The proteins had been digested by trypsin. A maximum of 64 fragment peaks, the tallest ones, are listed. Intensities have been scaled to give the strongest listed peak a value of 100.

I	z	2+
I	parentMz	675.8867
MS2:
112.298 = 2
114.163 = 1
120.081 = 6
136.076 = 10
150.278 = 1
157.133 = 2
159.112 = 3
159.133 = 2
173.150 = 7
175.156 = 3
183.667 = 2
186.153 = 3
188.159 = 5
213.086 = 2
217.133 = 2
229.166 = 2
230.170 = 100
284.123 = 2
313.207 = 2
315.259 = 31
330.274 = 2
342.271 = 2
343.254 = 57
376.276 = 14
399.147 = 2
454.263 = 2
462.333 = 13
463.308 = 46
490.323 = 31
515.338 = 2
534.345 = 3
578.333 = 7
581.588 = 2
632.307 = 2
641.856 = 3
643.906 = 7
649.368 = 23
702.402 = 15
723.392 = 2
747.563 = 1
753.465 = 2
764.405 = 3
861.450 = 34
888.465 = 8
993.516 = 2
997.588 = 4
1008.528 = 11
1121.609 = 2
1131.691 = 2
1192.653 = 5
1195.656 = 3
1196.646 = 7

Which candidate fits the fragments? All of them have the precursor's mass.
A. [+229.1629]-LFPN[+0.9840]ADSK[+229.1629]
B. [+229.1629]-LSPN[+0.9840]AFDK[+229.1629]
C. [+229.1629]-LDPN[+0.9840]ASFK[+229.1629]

Answer: A
Ion types: b and y; matched: 11 for A, 3 for B and 3 for C.

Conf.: 99%
Interpreted peaks: 120.081: imm F | 213.086: int PN[+0.9840] | 230.170: tag ion | 284.123: int PN[+0.9840]A | 315.259: a(1) | 343.254: b(1) | 376.276: y(1) | 462.333: a(2) | 463.308: y(2) | 490.323: b(2) | 578.333: y(3) | 649.368: y(4) | 702.402: b(4) | 764.405: y(5) | 861.450: y(6) | 888.465: b(6) | 1008.528: y(7)